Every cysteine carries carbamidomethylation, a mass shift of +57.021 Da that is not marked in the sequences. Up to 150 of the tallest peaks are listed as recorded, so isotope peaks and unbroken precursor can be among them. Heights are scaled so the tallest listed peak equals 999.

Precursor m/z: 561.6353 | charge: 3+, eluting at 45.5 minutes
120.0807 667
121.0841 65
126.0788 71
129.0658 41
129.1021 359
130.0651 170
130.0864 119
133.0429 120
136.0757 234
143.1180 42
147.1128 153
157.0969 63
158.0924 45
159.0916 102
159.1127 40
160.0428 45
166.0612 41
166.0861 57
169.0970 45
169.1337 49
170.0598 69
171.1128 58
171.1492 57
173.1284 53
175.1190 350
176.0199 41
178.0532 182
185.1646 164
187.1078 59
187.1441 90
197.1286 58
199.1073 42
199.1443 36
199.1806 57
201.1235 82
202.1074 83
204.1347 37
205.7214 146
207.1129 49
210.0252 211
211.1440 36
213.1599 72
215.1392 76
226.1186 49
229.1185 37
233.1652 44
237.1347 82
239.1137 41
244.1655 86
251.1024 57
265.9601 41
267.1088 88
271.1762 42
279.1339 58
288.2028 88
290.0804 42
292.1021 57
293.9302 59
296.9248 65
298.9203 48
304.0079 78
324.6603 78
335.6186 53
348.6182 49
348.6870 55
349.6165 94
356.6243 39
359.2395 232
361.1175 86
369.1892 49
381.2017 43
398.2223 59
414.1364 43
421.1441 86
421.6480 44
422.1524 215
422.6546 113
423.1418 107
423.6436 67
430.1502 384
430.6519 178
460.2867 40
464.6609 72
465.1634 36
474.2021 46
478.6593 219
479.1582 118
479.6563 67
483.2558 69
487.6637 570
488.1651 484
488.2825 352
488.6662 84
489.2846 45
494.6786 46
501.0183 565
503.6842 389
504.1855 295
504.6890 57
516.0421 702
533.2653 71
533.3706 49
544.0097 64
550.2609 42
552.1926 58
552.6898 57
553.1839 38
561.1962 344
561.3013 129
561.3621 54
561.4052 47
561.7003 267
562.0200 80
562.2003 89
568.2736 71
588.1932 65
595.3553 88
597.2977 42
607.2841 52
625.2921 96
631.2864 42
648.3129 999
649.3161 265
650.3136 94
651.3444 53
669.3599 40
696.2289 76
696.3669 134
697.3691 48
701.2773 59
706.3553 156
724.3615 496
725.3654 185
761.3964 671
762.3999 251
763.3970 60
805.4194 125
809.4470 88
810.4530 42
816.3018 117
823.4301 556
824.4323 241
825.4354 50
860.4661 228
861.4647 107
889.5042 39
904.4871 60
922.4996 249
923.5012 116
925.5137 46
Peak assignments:
  133.0429 imm(C(cam))
  158.0924 y1-NH3
  175.1190 y1
  187.1441 a2
  197.1286 b2-H2O
  215.1392 b2
  271.1762 y2-NH3
  288.2028 y2
  324.6603 y5^2
  359.2395 y3
  361.1175 internal CEA
  381.2017 y6^2
  474.2021 internal LCEA
  488.2825 y4
  489.2846 y4+i
  550.2609 b5-H2O
  568.2736 b5
  597.2977 a6
  607.2841 b6-H2O
  625.2921 b6
  631.2864 y5-NH3
  648.3129 y5
  649.3161 y5+i
  650.3136 y5+2i
  696.3669 a7
  697.3691 a7+i
  706.3553 b7-H2O
  724.3615 b7
  725.3654 b7+i
  761.3964 y6
  762.3999 y6+i
  763.3970 y6+2i
  805.4194 b8-H2O
  823.4301 b8
  824.4323 b8+i
  825.4354 b8+2i
  860.4661 y7
  861.4647 y7+i
  904.4871 b9-H2O
  922.4996 b9
  923.5012 b9+i
Top hit: TLDHTGVVVLCEALR (99%)
PTMs: only the fixed ones | Molecular formula: C72H123N21O23S | Error: +1.1 ppm | Bonds covered: 11 of 14 | Source protein: NACHT, LRR and PYD domains-containing protein 4 (NLRP4, Q96MN2) | Protein positions: 932-946 | Taxon: Homo sapiens | Cleavage: one end was not made by the enzyme

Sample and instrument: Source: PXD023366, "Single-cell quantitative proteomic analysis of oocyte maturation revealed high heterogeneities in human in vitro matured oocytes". The sample was prepared from Homo sapiens. Sample conditions: material: oocyte (single cell); time: metaphase II; treatment: in vitro maturation. The peptides come from proteins digested with trypsin. Tandem mass spectra were obtained on Q Exactive HF by means of HCD fragmentation.